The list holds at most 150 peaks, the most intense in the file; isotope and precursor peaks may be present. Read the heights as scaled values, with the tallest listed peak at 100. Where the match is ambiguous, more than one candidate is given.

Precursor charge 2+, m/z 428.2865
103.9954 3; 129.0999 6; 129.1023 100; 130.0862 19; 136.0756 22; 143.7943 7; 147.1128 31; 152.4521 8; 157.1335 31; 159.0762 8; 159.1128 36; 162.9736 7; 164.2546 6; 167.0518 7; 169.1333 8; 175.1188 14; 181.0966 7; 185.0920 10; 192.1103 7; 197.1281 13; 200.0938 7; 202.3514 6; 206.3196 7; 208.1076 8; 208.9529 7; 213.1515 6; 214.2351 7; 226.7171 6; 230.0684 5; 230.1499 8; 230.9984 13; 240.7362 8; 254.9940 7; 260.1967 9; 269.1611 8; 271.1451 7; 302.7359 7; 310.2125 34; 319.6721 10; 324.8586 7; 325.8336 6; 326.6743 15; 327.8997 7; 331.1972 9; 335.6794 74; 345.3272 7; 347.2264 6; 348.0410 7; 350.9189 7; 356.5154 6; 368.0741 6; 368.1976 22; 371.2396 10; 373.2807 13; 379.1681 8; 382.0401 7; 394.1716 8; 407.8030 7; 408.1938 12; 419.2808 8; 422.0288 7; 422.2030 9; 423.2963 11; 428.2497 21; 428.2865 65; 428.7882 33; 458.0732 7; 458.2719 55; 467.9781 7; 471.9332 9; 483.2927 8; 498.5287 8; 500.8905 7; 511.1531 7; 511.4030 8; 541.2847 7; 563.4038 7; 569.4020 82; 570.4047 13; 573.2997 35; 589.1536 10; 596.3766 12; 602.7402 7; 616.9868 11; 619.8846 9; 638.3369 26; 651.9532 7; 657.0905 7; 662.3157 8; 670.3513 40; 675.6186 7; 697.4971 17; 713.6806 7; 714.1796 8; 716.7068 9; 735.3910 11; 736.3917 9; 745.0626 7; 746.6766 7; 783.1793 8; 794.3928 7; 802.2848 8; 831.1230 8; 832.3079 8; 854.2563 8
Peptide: GTKPVLLK 95%
Modified residues: none | Organism: Chlamydomonas reinhardtii | Precursor neutral mass: 854.558 Da
Ions assigned:
m/z 129.10: y1-H2O
m/z 569.40: y5
m/z 428.29: precursor(2+)
m/z 428.79: precursor(2+) iso1
m/z 147.11: y1
m/z 130.09: y1-NH3
m/z 697.50: y6
m/z 570.40: y5 iso1
m/z 373.28: y3
m/z 596.38: b6
m/z 260.20: y2
m/z 269.16: b3-H2O
m/z 483.29: b5
m/z 419.28: precursor-H2O(2+)
m/z 159.08: b2
Looks chimeric with: SVPDSPVR (2+, m/z 428.73): y1 175.12, y3 371.24, y4 458.27, y5 573.30, y6 670.35

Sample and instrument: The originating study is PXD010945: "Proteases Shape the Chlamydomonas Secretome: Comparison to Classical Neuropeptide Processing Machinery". The sample was obtained from Chlamydomonas reinhardtii. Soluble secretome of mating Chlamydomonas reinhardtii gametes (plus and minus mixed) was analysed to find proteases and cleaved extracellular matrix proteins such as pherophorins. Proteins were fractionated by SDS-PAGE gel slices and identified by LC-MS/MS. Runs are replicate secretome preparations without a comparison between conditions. Recorded for this sample: material: soluble secretome of mating gametes; extract: SDS-PAGE gel slice, tryptic digest. Peptides were produced with trypsin as the protease. What were the spectra measured on? Orbitrap Fusion.